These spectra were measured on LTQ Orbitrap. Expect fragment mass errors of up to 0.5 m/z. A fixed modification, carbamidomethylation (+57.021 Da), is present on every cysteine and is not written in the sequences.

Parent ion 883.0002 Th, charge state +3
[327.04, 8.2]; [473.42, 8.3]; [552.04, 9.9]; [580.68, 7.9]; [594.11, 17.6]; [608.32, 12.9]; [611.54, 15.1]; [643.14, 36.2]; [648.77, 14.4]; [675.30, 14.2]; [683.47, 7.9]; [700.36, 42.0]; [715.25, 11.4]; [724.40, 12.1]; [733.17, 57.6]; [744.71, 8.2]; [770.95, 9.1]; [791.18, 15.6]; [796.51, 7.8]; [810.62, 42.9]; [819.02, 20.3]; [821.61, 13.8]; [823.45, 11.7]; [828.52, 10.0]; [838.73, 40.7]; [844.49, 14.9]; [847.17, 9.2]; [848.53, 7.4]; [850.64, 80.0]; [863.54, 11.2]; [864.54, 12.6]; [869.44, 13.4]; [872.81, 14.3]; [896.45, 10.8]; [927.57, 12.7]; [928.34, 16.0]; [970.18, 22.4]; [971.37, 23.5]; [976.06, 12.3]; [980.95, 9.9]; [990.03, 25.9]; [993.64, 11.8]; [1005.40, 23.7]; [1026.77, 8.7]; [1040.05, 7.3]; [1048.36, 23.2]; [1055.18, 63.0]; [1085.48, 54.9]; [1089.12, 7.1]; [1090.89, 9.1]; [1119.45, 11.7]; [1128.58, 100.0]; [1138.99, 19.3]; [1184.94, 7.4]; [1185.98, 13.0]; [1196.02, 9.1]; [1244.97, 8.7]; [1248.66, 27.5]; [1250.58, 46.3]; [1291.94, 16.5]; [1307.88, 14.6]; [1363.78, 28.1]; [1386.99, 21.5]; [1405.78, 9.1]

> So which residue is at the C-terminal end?
Glutamate (E).

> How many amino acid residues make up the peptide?
22 residues in total.

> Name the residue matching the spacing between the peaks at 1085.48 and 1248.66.
The step is 163.18; tyrosine (Y) has residue mass 163.06 and matches it.

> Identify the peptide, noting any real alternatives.
  VEEKEES(+79.97)DEEDYGGDFGLFDEE (almost certain, 98%)

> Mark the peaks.
971.37 → y8
1085.48 → y10
1248.66 → y11
1363.78 → y12
643.14 → b10++
700.36 → b11++
810.62 → b13++
838.73 → b14++
896.45 → b15++
970.18 → b16++
1055.18 → b18++
1128.58 → b19++
1185.98 → b20++
1250.58 → b21++
928.34 → b8-H3PO4
594.11 → b10-H3PO4++
733.17 → b12-H3PO4++
850.64 → parent-H3PO4+++